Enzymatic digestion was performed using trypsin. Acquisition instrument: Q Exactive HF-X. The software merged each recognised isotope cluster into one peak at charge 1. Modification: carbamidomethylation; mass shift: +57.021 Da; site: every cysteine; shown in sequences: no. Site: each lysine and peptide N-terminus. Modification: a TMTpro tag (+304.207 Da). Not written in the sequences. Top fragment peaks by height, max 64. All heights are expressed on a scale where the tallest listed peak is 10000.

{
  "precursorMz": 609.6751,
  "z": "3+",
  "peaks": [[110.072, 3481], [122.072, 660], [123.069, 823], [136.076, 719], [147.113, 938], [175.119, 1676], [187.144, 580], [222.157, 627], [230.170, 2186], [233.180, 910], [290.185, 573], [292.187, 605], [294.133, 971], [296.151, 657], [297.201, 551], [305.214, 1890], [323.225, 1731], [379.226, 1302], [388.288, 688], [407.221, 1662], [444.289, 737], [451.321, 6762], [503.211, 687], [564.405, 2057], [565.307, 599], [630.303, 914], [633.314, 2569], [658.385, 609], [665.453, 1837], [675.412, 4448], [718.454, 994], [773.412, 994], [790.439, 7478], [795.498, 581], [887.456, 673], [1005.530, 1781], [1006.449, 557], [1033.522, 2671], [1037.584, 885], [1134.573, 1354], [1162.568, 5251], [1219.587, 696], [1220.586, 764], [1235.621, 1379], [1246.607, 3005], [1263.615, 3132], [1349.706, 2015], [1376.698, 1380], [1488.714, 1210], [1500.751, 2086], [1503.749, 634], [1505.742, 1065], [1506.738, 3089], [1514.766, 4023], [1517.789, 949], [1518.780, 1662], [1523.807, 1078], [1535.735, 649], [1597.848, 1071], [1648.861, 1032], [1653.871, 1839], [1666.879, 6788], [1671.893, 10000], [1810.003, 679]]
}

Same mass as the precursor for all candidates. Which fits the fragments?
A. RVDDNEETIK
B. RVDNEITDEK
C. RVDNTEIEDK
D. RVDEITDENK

Option A, RVDDNEETIK. Matched b and y ion counts: 10 for A, 3 for B, 3 for C and 3 for D.

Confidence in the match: 0.99
Ions assigned:
  451.321 y1
  564.405 y2
  665.453 y3
  1037.584 y6
  675.412 b3
  790.439 b4
  1033.522 b6
  1162.568 b7
  1263.615 b8
  1376.698 b9
  658.385 b3-NH3
  773.412 b4-NH3
  887.456 b5-NH3
  1005.530 a6
  1134.573 a7
  1235.621 a8
  305.214 intact tag